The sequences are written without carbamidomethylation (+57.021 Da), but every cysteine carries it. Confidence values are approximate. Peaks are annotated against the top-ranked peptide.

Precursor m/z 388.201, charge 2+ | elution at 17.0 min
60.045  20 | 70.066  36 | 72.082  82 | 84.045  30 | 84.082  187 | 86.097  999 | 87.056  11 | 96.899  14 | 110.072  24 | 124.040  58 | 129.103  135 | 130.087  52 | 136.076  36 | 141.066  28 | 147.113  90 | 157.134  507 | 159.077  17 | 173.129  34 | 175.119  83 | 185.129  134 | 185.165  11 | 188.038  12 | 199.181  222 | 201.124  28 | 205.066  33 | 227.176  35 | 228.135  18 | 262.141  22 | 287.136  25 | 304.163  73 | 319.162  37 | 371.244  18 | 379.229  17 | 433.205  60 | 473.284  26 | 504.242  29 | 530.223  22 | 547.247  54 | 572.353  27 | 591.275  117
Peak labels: Imm-S at 60.045, Imm-E-18 at 84.045, Imm-L/I at 86.097, internal SA-18 at 141.066, a2 at 157.134, internal SA at 159.077, internal LS-28 at 173.129, y1 at 175.119, b2 at 185.129, internal LS at 201.124, y2-17 at 287.136, y2 at 304.163, y3 at 433.205, y4 at 504.242, y5 at 591.275
Proposed sequence: ALSAEER, probability 0.98
Mods: none; Formula: C31H54N10O13; Share of listed intensity explained: 63%; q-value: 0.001; Precursor neutral mass: 774.387 Da

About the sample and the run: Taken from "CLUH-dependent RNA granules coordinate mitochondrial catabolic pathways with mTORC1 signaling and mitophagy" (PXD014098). The sample is from Mus musculus. Recorded for this sample: material: primary hepatocytes; genotype: liver-specific Cluh knockout. Proteolysis was carried out with trypsin. Recorded with HCD fragmentation (instrument: Q Exactive).